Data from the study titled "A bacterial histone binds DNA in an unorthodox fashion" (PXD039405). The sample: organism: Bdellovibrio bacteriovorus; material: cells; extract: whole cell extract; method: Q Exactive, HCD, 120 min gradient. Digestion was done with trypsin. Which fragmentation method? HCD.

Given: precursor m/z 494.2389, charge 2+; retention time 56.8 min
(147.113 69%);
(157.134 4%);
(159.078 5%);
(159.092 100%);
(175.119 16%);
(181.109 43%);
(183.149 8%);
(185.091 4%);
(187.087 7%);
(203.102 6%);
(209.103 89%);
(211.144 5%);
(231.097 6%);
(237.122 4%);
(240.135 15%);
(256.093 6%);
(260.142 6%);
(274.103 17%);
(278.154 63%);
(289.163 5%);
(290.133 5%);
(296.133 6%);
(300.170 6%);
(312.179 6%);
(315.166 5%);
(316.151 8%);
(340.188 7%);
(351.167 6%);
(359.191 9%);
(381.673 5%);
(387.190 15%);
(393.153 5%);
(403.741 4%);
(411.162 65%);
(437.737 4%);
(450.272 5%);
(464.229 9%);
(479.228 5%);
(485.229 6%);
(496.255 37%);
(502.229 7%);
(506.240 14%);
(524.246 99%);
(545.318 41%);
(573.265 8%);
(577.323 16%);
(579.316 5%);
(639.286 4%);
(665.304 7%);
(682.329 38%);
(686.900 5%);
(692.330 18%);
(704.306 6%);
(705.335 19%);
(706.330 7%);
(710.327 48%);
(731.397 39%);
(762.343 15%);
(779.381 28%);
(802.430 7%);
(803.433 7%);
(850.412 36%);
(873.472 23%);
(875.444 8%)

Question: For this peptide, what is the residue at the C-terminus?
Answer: Lysine, i.e. K.

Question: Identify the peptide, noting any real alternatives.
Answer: HASDLWMK
How sure: almost certain, 99%

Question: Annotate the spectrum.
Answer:
  159.092 Imm-W
  524.246 b5
  209.103 b2
  147.113 y1
  411.162 b4
  278.154 y2
  710.327 b6
  181.109 a2
  682.329 a6
  496.255 a5
  850.412 y7
  779.381 y6
  274.103 internal-ASD
  577.323 y4
  387.190 internal-ASDL
  762.343 y6-NH3
  506.240 b5-H2O
  464.229 y3
  316.151 internal-SDL
  502.229 internal-SDLW
  260.142 y2-H2O
  256.093 internal-ASD-H2O
  300.170 internal-LW
  296.133 b3
  485.229 p-H2O++
  289.163 y4++
  159.078 internal-AS
  393.153 b4-H2O
  381.673 y6-NH3++